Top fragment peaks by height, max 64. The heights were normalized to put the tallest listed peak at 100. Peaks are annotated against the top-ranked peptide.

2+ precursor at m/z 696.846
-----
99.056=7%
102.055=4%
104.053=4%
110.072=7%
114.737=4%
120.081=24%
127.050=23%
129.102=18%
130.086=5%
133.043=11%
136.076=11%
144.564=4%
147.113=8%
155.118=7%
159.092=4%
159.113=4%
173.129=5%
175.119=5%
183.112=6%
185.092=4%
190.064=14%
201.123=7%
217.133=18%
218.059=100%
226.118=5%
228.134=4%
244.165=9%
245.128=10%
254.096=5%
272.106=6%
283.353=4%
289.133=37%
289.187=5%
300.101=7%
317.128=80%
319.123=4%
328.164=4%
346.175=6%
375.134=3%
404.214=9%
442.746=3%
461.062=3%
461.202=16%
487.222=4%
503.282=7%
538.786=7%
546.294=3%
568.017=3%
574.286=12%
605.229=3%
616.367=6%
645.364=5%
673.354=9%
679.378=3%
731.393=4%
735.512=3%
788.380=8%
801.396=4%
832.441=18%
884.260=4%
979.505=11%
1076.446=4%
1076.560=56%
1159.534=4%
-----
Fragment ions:
ion	m/z
y1 +K	147.113
y3 +AA	289.187
y4 +D	404.214
y5 +V	503.282
y6 +L	616.367
y7 +D	731.393
y8 +T	832.441
y9 +F	979.505
y10 +P	1076.560
y10 2+	538.786
b2 +C(+57.02)G	218.059
b3 +V	317.128
y1-H2O	129.102
y1-NH3	130.086
y2-NH3	201.123
a1	133.043
a2	190.064
a3	289.133
PF-CO internal	217.133
PF internal	245.128
PFT-H2O internal	328.164
PFT internal	346.175
PFTD internal	461.202
PFTDL internal	574.286
PFTDLV internal	673.354
imm(F)	120.081
First choice: C(+57.02)GVPFTDLVDAAK [very strong, 99%]
Modifications: carbamidomethylation on C1; Formula: C61H97N15O20S; Share of listed intensity explained: 72%; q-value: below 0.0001; Taxon: Dicentrarchus labrax; Order taken from the database: C1-G2

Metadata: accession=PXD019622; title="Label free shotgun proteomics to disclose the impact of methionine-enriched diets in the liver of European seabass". The sample analysed here came from Dicentrarchus labrax. Sample conditions: material: liver; time: 85 days of feeding. Enzymatic digestion was performed using trypsin. For these measurements the instrument was Q Exactive.